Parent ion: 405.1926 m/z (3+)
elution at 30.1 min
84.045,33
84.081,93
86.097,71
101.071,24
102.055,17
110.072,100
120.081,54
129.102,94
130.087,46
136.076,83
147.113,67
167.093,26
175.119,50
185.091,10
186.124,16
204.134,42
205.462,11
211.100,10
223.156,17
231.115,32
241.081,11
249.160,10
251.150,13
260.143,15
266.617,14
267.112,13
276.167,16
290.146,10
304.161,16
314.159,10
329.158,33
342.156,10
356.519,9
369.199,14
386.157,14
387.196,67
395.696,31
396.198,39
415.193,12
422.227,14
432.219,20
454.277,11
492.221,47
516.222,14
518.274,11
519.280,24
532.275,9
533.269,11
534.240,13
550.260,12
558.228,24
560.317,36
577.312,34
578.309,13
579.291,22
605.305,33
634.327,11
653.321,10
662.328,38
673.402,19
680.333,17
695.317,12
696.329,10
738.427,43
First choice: [Carbamidomethyl]-HFSEHPSTSK (35%); alternatively H[Carbamidomethyl]FSEHPSTSK (30%)
The fragments leave the site open.
Neutral mass: 1212.556 Da
Fragment ions (top candidate): {"y1": 147.113, "y4": 422.227, "y5": 519.280, "y5++": 260.143, "b2": 342.156, "b4": 558.228, "b9++": 534.240, "y1-H2O": 129.102, "y1-NH3": 130.087, "a1": 167.093, "a2": 314.159, "E-H2O immonium": 84.045, "K-NH3 immonium": 84.081, "E immonium": 102.055, "H immonium": 110.072, "F immonium": 120.081}

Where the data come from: Material from Homo sapiens was analysed. Enzyme: trypsin. Which instrument and fragmentation? Q Exactive HF and HCD.